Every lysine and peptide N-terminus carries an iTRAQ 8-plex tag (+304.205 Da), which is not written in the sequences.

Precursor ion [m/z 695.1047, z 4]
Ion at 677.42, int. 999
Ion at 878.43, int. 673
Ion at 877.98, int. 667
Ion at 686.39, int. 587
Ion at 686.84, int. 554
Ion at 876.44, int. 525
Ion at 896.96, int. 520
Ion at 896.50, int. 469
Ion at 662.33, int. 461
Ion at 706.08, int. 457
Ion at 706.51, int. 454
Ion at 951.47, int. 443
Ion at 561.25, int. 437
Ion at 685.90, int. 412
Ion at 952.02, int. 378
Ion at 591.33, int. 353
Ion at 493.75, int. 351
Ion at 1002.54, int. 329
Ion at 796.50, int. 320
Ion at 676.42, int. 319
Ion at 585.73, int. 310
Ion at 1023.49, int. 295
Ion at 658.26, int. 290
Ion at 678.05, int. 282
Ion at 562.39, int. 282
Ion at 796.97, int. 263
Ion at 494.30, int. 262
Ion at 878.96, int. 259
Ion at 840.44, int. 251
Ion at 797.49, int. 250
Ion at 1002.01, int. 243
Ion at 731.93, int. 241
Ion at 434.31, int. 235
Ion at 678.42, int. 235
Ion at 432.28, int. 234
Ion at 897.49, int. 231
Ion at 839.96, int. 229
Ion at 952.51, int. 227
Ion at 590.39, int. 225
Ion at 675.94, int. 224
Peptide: EQQN[+0.9840]AFYEILHLPNLTEEQR
Conf.: uncertain
Other contenders: EQQ[+0.9840]NAFYEILHLPNLTEEQR (outside chance); EQ[+0.9840]QNAFYEILHLPNLTEEQR (outside chance)
Protein match: Immunoglobulin G-binding protein A (spa, P38507)
Location: 277-296
Annotation for the first candidate: y3 432.28, b1 434.31, y8++ 493.75, y4 561.25, y14+++ 585.73, b8++ or y16+++ 658.26, y5 662.33, y12++ 731.93, y13++ 796.50, b11++ 839.96, b5 876.44, y14++ 878.43, b12++ 896.96, y15++ 951.47, b14++ 1002.01, b6 1023.49

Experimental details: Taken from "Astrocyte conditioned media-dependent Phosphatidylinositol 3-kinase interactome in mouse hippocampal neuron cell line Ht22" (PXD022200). The sample under study is from Mus musculus. Enzymatic digestion was performed using trypsin. Measured on Orbitrap Fusion (CID). MS2 resolution: low (0.5 m/z tolerance).